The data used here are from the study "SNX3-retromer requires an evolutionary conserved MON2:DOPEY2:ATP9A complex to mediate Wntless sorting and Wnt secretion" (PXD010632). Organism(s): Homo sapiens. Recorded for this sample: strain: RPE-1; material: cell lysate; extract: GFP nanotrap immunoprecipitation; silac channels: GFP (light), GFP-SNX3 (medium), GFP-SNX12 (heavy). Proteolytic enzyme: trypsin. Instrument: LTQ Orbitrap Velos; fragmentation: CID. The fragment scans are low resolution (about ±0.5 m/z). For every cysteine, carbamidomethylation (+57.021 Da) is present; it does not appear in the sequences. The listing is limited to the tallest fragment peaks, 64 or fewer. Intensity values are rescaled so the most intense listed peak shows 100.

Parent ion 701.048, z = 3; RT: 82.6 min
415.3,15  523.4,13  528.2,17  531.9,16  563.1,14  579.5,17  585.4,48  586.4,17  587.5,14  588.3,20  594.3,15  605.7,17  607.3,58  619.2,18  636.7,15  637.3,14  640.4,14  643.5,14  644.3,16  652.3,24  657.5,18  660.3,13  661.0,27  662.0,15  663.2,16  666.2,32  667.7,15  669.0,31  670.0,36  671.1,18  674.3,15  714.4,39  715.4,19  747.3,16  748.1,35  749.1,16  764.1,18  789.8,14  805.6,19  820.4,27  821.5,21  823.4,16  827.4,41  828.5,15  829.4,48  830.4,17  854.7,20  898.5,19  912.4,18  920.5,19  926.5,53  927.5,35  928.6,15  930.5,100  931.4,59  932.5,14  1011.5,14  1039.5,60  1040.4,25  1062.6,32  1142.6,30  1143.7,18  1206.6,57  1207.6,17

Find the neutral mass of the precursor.
2100.122 Da, which is the difference m/z − 1.00728 multiplied by 3.

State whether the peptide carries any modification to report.
Yes, record a heavy SILAC label on R1, a SILAC label on K10 and a heavy SILAC label on R18.

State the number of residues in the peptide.
Number of residues: 18.

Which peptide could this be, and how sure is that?
R[+6.0201]LSEDYGVLK[+4.0251]TDEGIAYR[+6.0201] (high)

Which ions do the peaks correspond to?
415.3: y3; 528.2: y4; 531.9: y9++; 585.4: y5; 588.3: y10++; 607.3: b5; 666.2: y12++; 714.4: y6; 715.4: y6 isotope; 748.1: y13++; 805.6: y14++; 827.4: b7; 828.5: b7 isotope; 829.4: y7; 830.4: y7 isotope; 898.5: a8; 926.5: b8; 927.5: b8 isotope; 930.5: y8; 931.4: y8 isotope; 1039.5: b9; 1040.4: b9 isotope; 1062.6: y9

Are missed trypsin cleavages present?
No site was missed.

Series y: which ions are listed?
y3, y4, y5, y6, y7, y8, y9, y10, y12, y13 and y14.

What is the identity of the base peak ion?
m/z: 930.5 | Ion: y8 | Description: the last 8 residues (TDEGIAYR), charge 1+

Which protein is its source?
Peroxiredoxin-2 (PRDX2, P32119), residues 110 to 127.